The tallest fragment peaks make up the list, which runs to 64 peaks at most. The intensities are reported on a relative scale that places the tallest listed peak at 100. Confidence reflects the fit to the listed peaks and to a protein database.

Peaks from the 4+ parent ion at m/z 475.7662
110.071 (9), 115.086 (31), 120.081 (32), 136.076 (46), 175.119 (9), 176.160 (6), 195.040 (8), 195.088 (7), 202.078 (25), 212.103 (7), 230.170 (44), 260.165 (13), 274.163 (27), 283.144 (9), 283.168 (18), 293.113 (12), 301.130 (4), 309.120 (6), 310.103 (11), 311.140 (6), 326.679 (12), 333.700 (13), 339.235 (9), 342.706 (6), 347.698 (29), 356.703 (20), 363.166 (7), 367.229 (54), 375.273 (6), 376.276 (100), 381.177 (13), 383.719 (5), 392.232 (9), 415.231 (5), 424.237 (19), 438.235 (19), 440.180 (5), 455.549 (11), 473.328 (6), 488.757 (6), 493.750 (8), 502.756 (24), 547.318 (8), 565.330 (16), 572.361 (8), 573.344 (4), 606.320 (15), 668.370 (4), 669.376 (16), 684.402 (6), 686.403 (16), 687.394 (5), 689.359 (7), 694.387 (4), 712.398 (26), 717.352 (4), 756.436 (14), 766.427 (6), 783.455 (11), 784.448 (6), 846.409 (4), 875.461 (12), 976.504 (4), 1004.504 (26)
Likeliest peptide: (tmt)-HPTFYEIPND(-h2o)VK(tmt) - 85%
Calculated monoisotopic mass: 1899.0296 Da; Precursor error: +3.2 ppm; Backbone bonds with an ion: 9 of 11; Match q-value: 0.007
Annotated peaks: imm(H) (110.071), imm(F) (120.081), imm(Y) (136.076), int PN (212.103), tag ion (230.170), b3-H2O++ (274.163), int FY-CO (283.144), b3++ (283.168), int YE (293.113), int PND(-h2o) (309.120), int FY (311.140), a1+ (339.235), b4-H2O++ (347.698), b4++ (356.703), b1+ (367.229), y1+ (376.276), y5-NH3++ (383.719), y5++ (392.232), b5++ (438.235), int FYE (440.180), b6-H2O++ (493.750), b6++ (502.756), b3-H2O+ (547.318), b3+ (565.330), y3+ (572.361), y4-NH3+ (669.376), a4+ (684.402), y4+ (686.403), b4-H2O+ (694.387), b4+ (712.398), y5-NH3+ (766.427), y5+ (783.455), b5+ (875.461), a6+ (976.504), b6+ (1004.504)

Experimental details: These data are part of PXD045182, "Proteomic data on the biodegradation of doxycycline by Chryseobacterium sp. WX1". In terms of species, the sample is from Chryseobacterium sp. P567. Sample details: strain: WX1; material: cells; time: 24 h; medium: doxycycline degradation medium. Cleaved with trypsin. Which instrument and fragmentation? Orbitrap Exploris 480 and HCD.